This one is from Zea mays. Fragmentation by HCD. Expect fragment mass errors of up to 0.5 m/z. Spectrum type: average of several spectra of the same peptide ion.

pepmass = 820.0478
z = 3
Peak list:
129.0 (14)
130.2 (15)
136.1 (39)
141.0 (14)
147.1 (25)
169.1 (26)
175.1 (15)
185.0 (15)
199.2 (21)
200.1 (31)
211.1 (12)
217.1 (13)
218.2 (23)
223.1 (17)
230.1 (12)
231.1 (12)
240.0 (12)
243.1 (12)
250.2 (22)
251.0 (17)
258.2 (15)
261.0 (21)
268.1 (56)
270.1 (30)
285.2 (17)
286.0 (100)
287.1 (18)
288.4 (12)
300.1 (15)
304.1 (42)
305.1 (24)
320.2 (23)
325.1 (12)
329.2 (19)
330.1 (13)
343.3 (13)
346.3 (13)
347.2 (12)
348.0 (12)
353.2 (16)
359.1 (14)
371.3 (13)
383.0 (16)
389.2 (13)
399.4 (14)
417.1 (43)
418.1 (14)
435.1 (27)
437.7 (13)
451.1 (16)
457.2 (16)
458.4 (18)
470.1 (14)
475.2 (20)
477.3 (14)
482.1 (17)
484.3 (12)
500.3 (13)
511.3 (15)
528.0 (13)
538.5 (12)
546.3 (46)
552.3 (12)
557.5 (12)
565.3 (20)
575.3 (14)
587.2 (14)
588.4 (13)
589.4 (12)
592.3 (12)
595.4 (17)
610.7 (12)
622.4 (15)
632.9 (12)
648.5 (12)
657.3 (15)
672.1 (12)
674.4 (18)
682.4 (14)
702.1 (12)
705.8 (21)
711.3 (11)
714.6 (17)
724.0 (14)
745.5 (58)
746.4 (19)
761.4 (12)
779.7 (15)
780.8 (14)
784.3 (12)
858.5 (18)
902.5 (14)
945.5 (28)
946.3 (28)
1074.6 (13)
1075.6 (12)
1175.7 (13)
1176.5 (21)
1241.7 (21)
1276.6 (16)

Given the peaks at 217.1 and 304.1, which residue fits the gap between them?
Observed difference: 87.0. Matching residue: serine (S). Residue mass: 87.0.

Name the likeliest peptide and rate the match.
(+42.01)-SSSMESSYLPATTESLAQAQEAK
Estimated confidence: 99%
Other candidates: n/a

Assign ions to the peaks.
136.1	imm Y
147.1	y1
200.1	y2-H2O
217.1	b2
218.2	y2
286.0	b3-H2O
304.1	b3
329.2	y3-H2O
347.2	y3
417.1	b4-H2O
418.1	b4-H2O isotope
435.1	b4
457.2	y4-H2O
475.2	y4
546.3	y5
588.4	y11^2+
657.3	y6-NH3
674.4	y6 or y13^2+
745.5	y7
746.4	y7 isotope
858.5	y8
945.5	y9
1074.6	y10
1276.6	y12

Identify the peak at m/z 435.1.
At m/z 435.1: b4, corresponding to the first 4 residues (SSSM), charge 1+.

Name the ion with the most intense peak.
The signal at m/z 286.0 is annotated b3-H2O: the first 3 residues (SSS), charge 1+ after loss of water.

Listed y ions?
y1, y2, y3, y4, y5, y7, y8, y9, y10, y11 and y12.